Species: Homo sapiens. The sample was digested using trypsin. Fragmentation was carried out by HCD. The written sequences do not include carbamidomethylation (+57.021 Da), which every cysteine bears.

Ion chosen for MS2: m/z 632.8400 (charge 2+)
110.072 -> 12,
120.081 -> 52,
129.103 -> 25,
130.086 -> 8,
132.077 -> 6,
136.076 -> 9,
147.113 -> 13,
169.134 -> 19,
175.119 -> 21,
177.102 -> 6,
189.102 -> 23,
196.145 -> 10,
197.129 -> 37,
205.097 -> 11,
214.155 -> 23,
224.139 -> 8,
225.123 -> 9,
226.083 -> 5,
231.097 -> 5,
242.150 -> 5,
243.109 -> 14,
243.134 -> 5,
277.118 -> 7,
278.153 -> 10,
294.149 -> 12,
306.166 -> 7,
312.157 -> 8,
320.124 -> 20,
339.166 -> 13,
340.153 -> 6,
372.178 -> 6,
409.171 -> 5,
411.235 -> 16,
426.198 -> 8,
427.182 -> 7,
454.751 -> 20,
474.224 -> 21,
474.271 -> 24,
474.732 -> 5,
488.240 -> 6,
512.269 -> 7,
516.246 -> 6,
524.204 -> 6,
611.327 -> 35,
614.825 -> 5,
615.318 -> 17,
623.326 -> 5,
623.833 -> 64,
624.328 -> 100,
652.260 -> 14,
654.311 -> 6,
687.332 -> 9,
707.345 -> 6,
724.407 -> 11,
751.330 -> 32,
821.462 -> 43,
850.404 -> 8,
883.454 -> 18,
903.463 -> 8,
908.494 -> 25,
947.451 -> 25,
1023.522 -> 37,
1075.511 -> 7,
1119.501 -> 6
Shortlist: {"QLN[Deamidated]SPLHGLER": "99%"}
Modified residues: deamidation on N3; Monoisotopic mass: 1263.6571 Da; Matched intensity: 49%; Taxon: Homo sapiens; Order not fixed by the main ion series: Q1-L2, G8-E10
Interpreted peaks:
110.072 -> 12 "H immonium",
120.081 -> 52 "n/a",
129.103 -> 25 "n/a",
130.086 -> 8 "n/a",
132.077 -> 6 "n/a",
136.076 -> 9 "n/a",
147.113 -> 13 "n/a",
169.134 -> 19 "n/a",
175.119 -> 21 "y1",
177.102 -> 6 "n/a",
189.102 -> 23 "n/a",
196.145 -> 10 "n/a",
197.129 -> 37 "n/a",
205.097 -> 11 "n/a",
214.155 -> 23 "a2",
224.139 -> 8 "b2-H2O",
225.123 -> 9 "b2-NH3",
226.083 -> 5 "n/a",
231.097 -> 5 "n/a",
242.150 -> 5 "b2",
243.109 -> 14 "n/a",
243.134 -> 5 "internal-LE",
277.118 -> 7 "n/a",
278.153 -> 10 "n/a",
294.149 -> 12 "n/a",
306.166 -> 7 "y5^2",
312.157 -> 8 "n/a",
320.124 -> 20 "n/a",
339.166 -> 13 "b3-H2O",
340.153 -> 6 "b3-NH3",
372.178 -> 6 "n/a",
409.171 -> 5 "n/a",
411.235 -> 16 "y7^2",
426.198 -> 8 "b4-H2O",
427.182 -> 7 "b4-NH3",
454.751 -> 20 "y8^2",
474.224 -> 21 "n/a",
474.271 -> 24 "y4",
474.732 -> 5 "n/a",
488.240 -> 6 "n/a",
512.269 -> 7 "y9^2",
516.246 -> 6 "n/a",
524.204 -> 6 "n/a",
611.327 -> 35 "y5",
614.825 -> 5 "n/a",
615.318 -> 17 "n/a",
623.326 -> 5 "n/a",
623.833 -> 64 "precursor-H2O^2",
624.328 -> 100 "precursor-NH3^2",
652.260 -> 14 "n/a",
654.311 -> 6 "n/a",
687.332 -> 9 "n/a",
707.345 -> 6 "n/a",
724.407 -> 11 "y6",
751.330 -> 32 "n/a",
821.462 -> 43 "y7",
850.404 -> 8 "n/a",
883.454 -> 18 "n/a",
903.463 -> 8 "n/a",
908.494 -> 25 "y8",
947.451 -> 25 "n/a",
1023.522 -> 37 "y9",
1075.511 -> 7 "n/a",
1119.501 -> 6 "n/a"